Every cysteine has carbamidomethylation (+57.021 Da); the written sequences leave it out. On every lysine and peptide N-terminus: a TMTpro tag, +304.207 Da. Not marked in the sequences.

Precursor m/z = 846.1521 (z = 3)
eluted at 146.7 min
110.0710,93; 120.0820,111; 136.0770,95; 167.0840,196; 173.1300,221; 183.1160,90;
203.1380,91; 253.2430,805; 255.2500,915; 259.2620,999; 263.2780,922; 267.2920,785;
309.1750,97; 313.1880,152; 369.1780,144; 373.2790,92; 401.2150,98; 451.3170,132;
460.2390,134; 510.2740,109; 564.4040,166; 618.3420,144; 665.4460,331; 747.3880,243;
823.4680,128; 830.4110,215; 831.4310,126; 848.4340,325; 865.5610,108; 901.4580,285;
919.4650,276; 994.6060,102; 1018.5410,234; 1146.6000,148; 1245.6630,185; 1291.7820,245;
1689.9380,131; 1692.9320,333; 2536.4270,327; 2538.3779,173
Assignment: SPEETAVQVPSLESLTLK, 99%
Elemental formula: C100[13C]14H192N22[15N]4O37 | Precursor error: +2.0 ppm | Intensity explained: 33% | Cleavages seen: 12 of 17 | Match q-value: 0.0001 | Source protein: Chromodomain-helicase-DNA-binding protein 8 (CHD8, A0A061IJY5) | Taxon: Cricetulus griseus | Order taken from the database: S1-E3, P10-L12, S14-L15
Assigned peaks: y1 (451.32) | y2 (564.40) | b3 (618.34) | y3 (665.45) | b4 (747.39) | b5-H2O (830.41) | b5 (848.43) | y5 (865.56) | b6-H2O (901.46) | b6 (919.47) | y6 (994.61) | b7 (1018.54) | b8 (1146.60) | b9 (1245.66) | y9 (1291.78) | prec (2536.43)

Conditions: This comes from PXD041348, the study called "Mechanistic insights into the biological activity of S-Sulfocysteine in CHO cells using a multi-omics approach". Species: Cricetulus griseus. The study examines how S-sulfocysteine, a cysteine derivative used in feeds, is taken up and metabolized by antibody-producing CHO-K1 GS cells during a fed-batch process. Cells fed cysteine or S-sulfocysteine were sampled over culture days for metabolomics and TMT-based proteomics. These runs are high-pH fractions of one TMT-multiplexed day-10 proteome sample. Conditions of this sample: run type: fraction series; strain: CHO-K1 GS; material: cells; extract: tryptic peptides, high pH reversed-phase fraction; fraction: fraction 3. For digestion, trypsin was used. MS/MS acquired on timsTOF Pro.